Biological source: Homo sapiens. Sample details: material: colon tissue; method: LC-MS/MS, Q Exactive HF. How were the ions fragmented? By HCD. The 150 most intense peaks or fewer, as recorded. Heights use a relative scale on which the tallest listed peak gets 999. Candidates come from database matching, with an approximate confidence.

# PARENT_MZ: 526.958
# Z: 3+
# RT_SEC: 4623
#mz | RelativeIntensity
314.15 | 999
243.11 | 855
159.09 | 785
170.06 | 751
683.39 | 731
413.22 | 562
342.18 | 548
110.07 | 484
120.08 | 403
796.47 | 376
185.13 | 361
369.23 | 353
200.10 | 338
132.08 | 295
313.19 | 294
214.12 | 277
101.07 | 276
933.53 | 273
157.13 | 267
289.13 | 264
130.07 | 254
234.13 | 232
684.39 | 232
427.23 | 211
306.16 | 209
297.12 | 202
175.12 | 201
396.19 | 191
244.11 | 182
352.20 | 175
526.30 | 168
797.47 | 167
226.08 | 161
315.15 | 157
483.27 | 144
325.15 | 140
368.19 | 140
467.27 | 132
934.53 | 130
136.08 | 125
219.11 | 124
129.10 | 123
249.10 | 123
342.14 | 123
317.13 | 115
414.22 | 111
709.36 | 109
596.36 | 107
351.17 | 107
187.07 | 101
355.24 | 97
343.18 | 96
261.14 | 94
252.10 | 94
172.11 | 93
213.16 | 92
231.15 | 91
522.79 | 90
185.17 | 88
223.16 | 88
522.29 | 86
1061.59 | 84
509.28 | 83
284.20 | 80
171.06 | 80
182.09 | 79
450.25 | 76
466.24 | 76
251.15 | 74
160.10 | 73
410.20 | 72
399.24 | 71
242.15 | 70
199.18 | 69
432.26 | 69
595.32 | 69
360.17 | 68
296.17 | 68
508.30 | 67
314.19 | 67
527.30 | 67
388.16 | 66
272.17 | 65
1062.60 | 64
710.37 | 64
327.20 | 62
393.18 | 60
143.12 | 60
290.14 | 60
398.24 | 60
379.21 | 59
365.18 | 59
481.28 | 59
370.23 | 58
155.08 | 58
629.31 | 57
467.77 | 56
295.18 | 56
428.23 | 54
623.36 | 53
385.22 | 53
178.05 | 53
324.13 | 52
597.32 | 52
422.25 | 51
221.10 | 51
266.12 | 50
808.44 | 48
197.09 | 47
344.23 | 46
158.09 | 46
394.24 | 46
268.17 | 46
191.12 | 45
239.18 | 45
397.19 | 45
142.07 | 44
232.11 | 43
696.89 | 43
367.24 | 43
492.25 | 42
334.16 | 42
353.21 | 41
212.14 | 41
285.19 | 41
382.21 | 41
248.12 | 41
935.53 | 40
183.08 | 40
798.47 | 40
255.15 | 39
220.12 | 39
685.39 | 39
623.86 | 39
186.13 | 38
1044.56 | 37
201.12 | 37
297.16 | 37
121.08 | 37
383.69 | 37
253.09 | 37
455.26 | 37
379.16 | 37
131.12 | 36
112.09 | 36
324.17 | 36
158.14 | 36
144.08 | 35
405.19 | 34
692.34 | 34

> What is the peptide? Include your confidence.
WFAIQHISLNPPR, almost certain

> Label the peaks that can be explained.
immonium W: 159.09
y6: 683.39
immonium H: 110.07
immonium F: 120.08
y7: 796.47
y3: 369.23
int(AIQ): 313.19
immonium Q: 101.07
y8: 933.53
y6 isotope: 684.39
a2: 306.16
y1: 175.12
y3-NH3: 352.20
y7 isotope: 797.47
y4: 483.27
y8 2+: 467.27
y8 isotope: 934.53
y5: 596.36
y9-NH3 2+: 522.79
y9-H2O 2+: 522.29
y9: 1061.59
y4-NH3: 466.24
immonium W isotope: 160.10
y2: 272.17
y9 isotope: 1062.60
int(IQH): 379.21
y3 isotope: 370.23
b5-NH3: 629.31
y8 2+ isotope: 467.77
y11 2+: 623.36
b10-NH3 2+: 597.32
y1-NH3: 158.09
y12 2+: 696.89
b2: 334.16
y3-NH3 isotope: 353.21
y8 2nd isotope: 935.53
y7 2nd isotope: 798.47
y2-NH3: 255.15
y6 2nd isotope: 685.39
y11 2+ isotope: 623.86
y9-NH3: 1044.56
immonium F isotope: 121.08
b6-NH3 2+: 383.69
immonium R-NH3: 112.09
b3: 405.19